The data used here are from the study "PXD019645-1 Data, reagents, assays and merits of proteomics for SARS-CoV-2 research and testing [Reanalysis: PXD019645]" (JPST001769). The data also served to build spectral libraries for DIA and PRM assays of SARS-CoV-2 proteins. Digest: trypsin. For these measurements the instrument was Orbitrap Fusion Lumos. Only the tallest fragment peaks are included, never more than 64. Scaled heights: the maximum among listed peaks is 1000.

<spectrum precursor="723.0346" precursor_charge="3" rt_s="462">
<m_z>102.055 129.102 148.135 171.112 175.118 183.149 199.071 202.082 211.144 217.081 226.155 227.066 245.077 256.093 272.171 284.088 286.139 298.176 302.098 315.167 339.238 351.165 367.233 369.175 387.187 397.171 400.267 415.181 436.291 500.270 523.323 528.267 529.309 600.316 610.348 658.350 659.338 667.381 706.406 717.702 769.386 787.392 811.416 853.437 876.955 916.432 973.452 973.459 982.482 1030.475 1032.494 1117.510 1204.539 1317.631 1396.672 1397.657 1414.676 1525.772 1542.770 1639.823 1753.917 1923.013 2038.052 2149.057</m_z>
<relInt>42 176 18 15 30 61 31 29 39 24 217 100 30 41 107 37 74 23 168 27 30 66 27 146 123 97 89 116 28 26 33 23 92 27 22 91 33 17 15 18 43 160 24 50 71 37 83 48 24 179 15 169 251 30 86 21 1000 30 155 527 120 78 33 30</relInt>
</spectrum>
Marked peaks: 175.118 = y1, 272.171 = y2, 400.267 = y3, 529.309 = y4, 658.350 = y5, 787.392 = y6, 916.432 = y7, 973.459 = y8, 1030.475 = y9, 1117.510 = y10, 1204.539 = y11, 1317.631 = y12, 1414.676 = y13, 1542.770 = y14, 1639.823 = y15, 876.955 = y16++, 1923.013 = y18, 2038.052 = y19, 245.077 = b2, 302.098 = b3, 415.181 = b4, 528.267 = b5, 769.386 = y6-H2O, 1396.672 = y13-H2O, 1397.657 = y13-NH3, 811.416 = y15-H2O++, 227.066 = b2-H2O, 284.088 = b3-H2O, 397.171 = b4-H2O, 102.055 = a1, 217.081 = a2, 387.187 = a4, 500.270 = a5, 171.112 = int(GL), 183.149 = int(LP-CO), 202.082 = int(SGG), 211.144 = int(LP), 226.155 = int(PK), 286.139 = int(DGL), 298.176 = int(PLS), 339.238 = int(LPK), 436.291 = int(LPKP), 523.323 = int(PKPLS)
Putative peptide: EDGLLPKPLSSGGEEEEKPR
Confidence: 99%
PTMs: none | Chemical formula: C92H151N25O35 | Precursor error: +0.7 ppm | Cleavages seen: 19 of 19 | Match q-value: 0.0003 | Precursor neutral mass: 2166.082 Da | Stretches of unproven order: none